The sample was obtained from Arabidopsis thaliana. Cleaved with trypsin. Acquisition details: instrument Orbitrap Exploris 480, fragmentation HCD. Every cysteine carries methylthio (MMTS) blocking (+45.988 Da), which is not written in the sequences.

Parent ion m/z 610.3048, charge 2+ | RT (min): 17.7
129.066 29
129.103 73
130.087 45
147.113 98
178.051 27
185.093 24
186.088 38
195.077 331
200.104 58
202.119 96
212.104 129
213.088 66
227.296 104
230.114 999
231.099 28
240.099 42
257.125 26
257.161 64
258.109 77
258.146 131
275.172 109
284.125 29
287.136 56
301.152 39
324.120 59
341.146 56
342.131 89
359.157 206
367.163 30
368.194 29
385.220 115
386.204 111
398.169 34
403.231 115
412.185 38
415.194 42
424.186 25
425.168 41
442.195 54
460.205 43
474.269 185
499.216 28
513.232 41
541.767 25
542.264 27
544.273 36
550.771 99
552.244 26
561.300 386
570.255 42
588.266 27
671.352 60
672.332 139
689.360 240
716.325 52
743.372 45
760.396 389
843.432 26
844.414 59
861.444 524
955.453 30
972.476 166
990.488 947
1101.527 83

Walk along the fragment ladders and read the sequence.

At charge 2+, a precursor m/z of 610.3048 gives a neutral mass of 1218.595 Da.

y series, reading in from the C-terminus, initial value water plus a proton (19.018):
y1 147.113: +128.095 = K
y2 275.172: +128.059 = Q
y3 403.231: +128.059 = Q
y4 474.269: +71.038 = A
y5 561.300: +87.031 = S
y6 689.360: +128.060 = Q
y7 760.396: +71.036 = A
y8 861.444: +101.048 = T
y9 990.488: +129.044 = E
MH+ - last y ion: 229.11 = a gap (could be Q + T, in either order)

Reading from the N-terminal end, the b series starts at a proton (1.007):
b2 230.114: +229.107 = a gap (could be Q + T, in either order)
b3 359.157: +129.043 = E
b4 460.205: +101.048 = T

Together the steps give [229.107]ETAQSAQQK, with each open stretch written as its mass.

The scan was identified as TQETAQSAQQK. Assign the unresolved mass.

229.107 = TQ (calculated 229.106)
Calculated mass 1218.584 Da; observed 1218.595 Da.

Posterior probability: 0.90
Peak labels: y1-H2O (129.103), y1-NH3 (130.087), y1 (147.113), internal-AQ (200.104), a2 (202.119), b2-H2O (212.104), b2-NH3 (213.088), b2 (230.114), internal-ET (231.099), internal-QE-H2O (240.099), internal-QQ (257.125), y2-H2O (257.161), internal-QE (258.109), y2-NH3 (258.146), y2 (275.172), internal-AQS (287.136), internal-TAQ (301.152), b3-H2O (341.146), b3-NH3 (342.131), b3 (359.157), y3-H2O (385.220), y3-NH3 (386.204), y3 (403.231), internal-QSAQ (415.194), b4-H2O (442.195), b4 (460.205), y4 (474.269), b5-H2O (513.232), y5-NH3 (544.273), y10-H2O++ (550.771), y5 (561.300), y6-H2O (671.352), y6-NH3 (672.332), y6 (689.360), y7-NH3 (743.372), y7 (760.396), y8-H2O (843.432), y8-NH3 (844.414), y8 (861.444), y9-H2O (972.476), y9 (990.488), y10-NH3 (1101.527)